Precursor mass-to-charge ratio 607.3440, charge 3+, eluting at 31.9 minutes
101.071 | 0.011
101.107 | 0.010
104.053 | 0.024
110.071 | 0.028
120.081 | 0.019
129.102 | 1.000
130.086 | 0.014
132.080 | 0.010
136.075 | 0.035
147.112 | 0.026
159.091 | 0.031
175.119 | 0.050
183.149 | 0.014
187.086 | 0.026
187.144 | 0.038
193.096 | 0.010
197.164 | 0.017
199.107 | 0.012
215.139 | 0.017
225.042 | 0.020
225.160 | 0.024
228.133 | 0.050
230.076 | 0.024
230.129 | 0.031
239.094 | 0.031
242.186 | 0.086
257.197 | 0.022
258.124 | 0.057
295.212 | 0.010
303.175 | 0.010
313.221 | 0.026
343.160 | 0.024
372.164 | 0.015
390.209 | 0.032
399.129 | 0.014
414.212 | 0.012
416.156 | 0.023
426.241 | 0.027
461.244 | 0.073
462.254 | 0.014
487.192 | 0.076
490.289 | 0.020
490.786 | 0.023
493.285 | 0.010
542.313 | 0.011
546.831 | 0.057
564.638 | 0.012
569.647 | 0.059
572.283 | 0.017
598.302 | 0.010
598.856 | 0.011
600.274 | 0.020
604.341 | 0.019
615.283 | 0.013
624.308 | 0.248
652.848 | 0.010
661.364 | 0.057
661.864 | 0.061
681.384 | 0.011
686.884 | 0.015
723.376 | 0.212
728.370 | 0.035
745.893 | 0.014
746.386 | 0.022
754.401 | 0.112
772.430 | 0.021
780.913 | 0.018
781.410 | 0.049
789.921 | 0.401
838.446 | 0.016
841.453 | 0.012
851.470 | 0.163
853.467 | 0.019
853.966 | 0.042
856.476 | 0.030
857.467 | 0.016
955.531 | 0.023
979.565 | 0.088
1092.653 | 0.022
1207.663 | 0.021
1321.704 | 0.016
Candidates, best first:
1. LKAWNDIKKVYASQR (confidence 99%)
Mods: none
Error: -0.2 ppm
Bond coverage: 14 of 14
Protein match: Large ribosomal subunit protein uL4 (RPL4, P36578)
Species: Homo sapiens
Peak identities: 101.071 [immonium Q], 101.107 [immonium K], 136.075 [immonium Y], 159.091 [immonium W], 175.119 [y1], 225.160 [b2-NH3], 230.076 [internal ND], 230.129 [internal AW-CO], 242.186 [b2], 257.197 [internal KK], 258.124 [internal AW], 295.212 [b3-H2O], 303.175 [y2], 313.221 [b3], 343.160 [internal NDI], 372.164 [internal AWN], 390.209 [y3], 416.156 [internal WND], 426.241 [y7²⁺], 461.244 [y4], 487.192 [internal AWND], 490.289 [y8²⁺], 490.786 [y8²⁺ M+1], 546.831 [y9²⁺], 569.647 [y14³⁺], 598.856 [b10²⁺], 604.341 [y10²⁺], 624.308 [y5], 652.848 [y11-NH3²⁺], 661.364 [y11²⁺], 661.864 [y11²⁺ M+1], 723.376 [y6], 728.370 [b6], 745.893 [y12-NH3²⁺], 754.401 [y12²⁺], 780.913 [y13-H2O²⁺], 781.410 [y13-NH3²⁺], 789.921 [y13²⁺], 841.453 [b7], 851.470 [y7], 853.966 [y14²⁺], 979.565 [y8], 1092.653 [y9], 1207.663 [y10], 1321.704 [y11]

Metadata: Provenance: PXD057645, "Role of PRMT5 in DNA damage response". Organism: Homo sapiens. Proteins were digested with trypsin. MS instrument: Orbitrap Exploris 240 | fragmentation: HCD.